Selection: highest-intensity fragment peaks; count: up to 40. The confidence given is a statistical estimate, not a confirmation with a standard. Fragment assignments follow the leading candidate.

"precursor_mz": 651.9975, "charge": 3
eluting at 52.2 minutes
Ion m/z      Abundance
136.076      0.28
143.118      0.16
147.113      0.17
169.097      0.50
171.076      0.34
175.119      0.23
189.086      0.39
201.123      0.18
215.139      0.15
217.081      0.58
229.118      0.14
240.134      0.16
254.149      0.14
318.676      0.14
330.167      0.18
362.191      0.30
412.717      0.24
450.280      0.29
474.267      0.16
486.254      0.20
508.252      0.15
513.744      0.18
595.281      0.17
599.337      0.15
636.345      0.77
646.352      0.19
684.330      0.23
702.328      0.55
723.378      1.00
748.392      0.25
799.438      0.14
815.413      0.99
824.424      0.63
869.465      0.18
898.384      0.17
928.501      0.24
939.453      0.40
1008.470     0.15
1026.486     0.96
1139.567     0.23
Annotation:
147.113 → y(1)
450.280 → y(3)
636.345 → y(5)
318.676 → y(5)(2+)
723.378 → y(6)
362.191 → y(6)(2+)
824.424 → y(7)
412.717 → y(7)(2+)
939.453 → y(8)
1026.486 → y(9)
513.744 → y(9)(2+)
1139.567 → y(10)
748.392 → y(13)(2+)
869.465 → y(15)(2+)
217.081 → b(2)
330.167 → b(3)
702.328 → b(6)
815.413 → b(7)
928.501 → b(8)
1008.470 → y(9)-H2O
189.086 → a(2)
201.123 → int IS
229.118 → int DL
486.254 → int DLEK
Peptide candidates:
1) TDLEKDIISDTSGEFRK (high, 99%)
Mods: none; Elemental formula: C83H136N22O32; Share of listed intensity explained: 74%; Bond coverage: 12 of 16; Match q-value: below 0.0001; Species: Rattus norvegicus; Order not fixed by the main ion series: T1-D2, K5-D6, G13-E14, F15-R16

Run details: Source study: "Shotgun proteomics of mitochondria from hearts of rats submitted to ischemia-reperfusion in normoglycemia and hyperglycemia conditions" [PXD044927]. The sample derives from Rattus norvegicus. Experimental condition: material: cardiac mitochondria; treatment: ex vivo ischemia-reperfusion; medium: hyperglycemic Krebs-Henseleit buffer. Protein digestion was performed with trypsin. Source instrument: Q Exactive HF.